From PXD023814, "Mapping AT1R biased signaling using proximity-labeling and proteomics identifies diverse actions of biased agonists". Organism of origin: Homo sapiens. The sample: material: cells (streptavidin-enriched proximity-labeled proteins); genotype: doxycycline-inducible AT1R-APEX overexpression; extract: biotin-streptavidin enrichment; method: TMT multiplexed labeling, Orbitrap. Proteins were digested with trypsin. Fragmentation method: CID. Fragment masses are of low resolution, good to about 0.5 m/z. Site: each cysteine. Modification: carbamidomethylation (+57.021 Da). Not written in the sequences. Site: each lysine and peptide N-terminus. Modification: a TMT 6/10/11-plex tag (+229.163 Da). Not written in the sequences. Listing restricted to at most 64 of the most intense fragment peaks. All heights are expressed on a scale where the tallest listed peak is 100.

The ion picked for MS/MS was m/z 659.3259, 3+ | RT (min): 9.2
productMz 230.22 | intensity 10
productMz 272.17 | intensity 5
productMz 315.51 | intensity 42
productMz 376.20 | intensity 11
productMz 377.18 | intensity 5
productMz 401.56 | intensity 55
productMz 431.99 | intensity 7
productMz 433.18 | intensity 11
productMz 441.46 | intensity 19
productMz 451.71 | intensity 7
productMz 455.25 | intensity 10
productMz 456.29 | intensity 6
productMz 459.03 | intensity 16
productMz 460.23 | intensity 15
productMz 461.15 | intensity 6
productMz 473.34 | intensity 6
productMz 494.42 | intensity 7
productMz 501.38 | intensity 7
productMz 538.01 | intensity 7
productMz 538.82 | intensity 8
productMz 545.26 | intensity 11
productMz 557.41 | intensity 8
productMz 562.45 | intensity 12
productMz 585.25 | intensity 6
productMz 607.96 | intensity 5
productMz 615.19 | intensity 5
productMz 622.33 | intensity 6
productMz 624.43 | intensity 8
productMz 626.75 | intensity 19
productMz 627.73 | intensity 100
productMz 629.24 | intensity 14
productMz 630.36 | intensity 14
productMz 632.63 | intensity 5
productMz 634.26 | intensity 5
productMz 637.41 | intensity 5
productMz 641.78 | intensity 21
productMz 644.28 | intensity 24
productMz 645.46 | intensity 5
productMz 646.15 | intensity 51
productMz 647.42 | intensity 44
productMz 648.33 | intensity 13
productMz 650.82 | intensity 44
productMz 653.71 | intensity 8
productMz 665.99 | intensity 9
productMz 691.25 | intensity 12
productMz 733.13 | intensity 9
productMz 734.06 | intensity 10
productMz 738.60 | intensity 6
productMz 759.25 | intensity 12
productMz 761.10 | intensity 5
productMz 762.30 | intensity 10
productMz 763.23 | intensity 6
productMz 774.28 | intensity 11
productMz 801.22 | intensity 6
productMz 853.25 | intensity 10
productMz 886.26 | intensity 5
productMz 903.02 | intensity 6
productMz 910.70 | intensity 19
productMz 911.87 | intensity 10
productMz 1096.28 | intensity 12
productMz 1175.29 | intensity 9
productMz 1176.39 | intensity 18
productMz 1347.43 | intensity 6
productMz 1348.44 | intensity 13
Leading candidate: DDADSPTEDGDKPR
Certainty: 0.99
Other contenders: n/a
Modifications: only the fixed ones | Chemical formula: C75[13C]8H132N20[15N]2O33 | Precursor error: +1.1 ppm | Cleavages seen: 7 of 13 | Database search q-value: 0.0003 | Taxon: Homo sapiens | Observed mass: 1974.956 Da
Fragment annotation:
272.17 y2
629.24 y3
315.51 y3++
801.22 y5
401.56 y5++
459.03 y6++
622.33 y9++
665.99 y10++
759.25 y12++
646.15 b4
733.13 b5
1175.29 b9
1347.43 b11
853.25 b12++
431.99 a2